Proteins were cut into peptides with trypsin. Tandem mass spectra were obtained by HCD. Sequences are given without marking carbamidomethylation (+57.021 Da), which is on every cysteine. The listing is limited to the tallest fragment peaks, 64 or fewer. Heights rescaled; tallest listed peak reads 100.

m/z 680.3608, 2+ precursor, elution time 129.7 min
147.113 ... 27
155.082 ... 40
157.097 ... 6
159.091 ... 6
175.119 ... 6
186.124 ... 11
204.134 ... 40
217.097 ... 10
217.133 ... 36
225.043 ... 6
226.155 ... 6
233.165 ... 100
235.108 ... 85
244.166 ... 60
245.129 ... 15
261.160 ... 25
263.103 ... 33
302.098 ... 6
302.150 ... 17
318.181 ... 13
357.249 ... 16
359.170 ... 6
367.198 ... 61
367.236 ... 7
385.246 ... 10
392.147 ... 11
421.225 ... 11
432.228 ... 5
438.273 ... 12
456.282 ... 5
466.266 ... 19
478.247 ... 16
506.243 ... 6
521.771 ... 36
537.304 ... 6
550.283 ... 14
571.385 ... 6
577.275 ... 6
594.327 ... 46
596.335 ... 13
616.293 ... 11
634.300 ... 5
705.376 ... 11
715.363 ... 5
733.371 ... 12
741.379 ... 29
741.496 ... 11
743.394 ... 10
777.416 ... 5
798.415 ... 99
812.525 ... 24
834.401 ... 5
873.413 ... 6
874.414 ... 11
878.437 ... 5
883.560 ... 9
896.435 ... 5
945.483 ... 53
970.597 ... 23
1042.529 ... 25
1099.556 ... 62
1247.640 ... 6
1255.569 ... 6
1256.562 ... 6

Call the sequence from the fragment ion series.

Since the precursor at m/z 680.3608 has charge 2+, its neutral mass is 1358.707 Da.

The y-ion series, read from the C-terminus, with a start of 19.018 (water plus a proton):
y1 147.113: +128.095 = K
y2 204.134: +57.021 = G
y3 367.198: +163.064 = Y
y4 466.266: +99.068 = V
y5 537.304: +71.038 = A
y6 594.327: +57.023 = G
y8 798.415: +204.088 = tentatively F + G, order unknown
y9 945.483: +147.068 = F
y10 1042.529: +97.046 = P
y11 1099.556: +57.027 = G
Delta mass, final y ion to intact peptide (MH+): 260.16 = tentatively F + L/I, order unknown

b ladder as read from the N-terminus, with a proton (1.007) as the base:
b2 261.160: +260.153 = tentatively F + L/I, order unknown
b3 318.181: +57.021 = G

Result: {260.153}GPF{204.088}GAVYGK, incomplete where a mass is shown.

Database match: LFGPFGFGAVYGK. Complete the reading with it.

The gap of 260.153 is LF, calculated 260.152.
The gap of 204.088 is GF, calculated 204.090.
Calculated mass 1358.702 Da; observed 1358.707 Da.

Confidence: 99%
Fragment assignments: 147.113: y_1; 155.082: int GP; 186.124: y_2-18; 204.134: y_2; 217.133: int PF-28; 233.165: a_2; 245.129: int PF; 261.160: b_2; 302.150: int FGP; 318.181: b_3; 359.170: int GPFG; 367.198: y_3; 466.266: y_4; 506.243: int PFGFG; 521.771: y_10(2+); 537.304: y_5; 550.283: y_11(2+); 577.275: int PFGFGA; 594.327: y_6; 798.415: y_8; 945.483: y_9; 1042.529: y_10; 1099.556: y_11